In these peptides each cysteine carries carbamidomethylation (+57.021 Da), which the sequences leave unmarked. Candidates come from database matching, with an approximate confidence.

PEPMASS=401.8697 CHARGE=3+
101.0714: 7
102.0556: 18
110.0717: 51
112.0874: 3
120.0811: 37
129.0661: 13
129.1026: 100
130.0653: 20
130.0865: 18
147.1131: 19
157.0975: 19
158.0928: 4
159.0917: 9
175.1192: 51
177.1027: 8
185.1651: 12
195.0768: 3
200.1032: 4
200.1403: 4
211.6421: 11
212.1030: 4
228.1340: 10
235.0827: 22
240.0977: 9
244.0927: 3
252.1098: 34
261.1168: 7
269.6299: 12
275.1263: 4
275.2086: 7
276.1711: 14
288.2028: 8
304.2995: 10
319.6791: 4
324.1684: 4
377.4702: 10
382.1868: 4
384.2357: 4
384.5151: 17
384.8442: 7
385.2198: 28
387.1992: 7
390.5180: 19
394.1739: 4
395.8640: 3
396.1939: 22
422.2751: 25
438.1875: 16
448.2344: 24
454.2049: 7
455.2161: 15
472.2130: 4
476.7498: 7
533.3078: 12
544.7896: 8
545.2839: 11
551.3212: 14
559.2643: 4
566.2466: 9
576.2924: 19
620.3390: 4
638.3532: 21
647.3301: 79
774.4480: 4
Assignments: 147.1131 is y1 +K, 275.2086 is y2 +K, 422.2751 is y3 +F, 211.6421 is y3++, 551.3212 is y4 +E, 638.3532 is y5 +S, 319.6791 is y5++, 476.7498 is y7++ +WQ, 545.2839 is y8++ +H, 252.1098 is b2 +NH, 438.1875 is b3 +W, 566.2466 is b4 +Q, 129.1026 is y1-H2O, 130.0865 is y1-NH3, 533.3078 is y4-H2O, 620.3390 is y5-H2O, 235.0827 is b2-NH3, 395.8640 is parent-H2O+++, 396.1939 is parent-NH3+++, 101.0714 is immonium Q, 102.0556 is immonium E, 110.0717 is immonium H, 120.0811 is immonium F, 159.0917 is immonium W
Best candidate: NHWQSEFKK, 99%
Modified residues: none | Elemental formula: C55H78N16O15 | Precursor mass error: +3.3 ppm | Cleavages seen: 8 of 8 | Organism: Homo sapiens | Precursor neutral mass: 1202.587 Da

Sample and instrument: Origin (species): Homo sapiens. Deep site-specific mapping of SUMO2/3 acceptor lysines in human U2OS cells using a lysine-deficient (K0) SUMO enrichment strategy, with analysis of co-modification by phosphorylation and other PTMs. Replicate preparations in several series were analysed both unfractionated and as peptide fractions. Experimental condition: strain: U2OS; material: cells; method: Q Exactive HF; fraction: F4. Digestion was done with trypsin. Spectra were acquired by HCD fragmentation.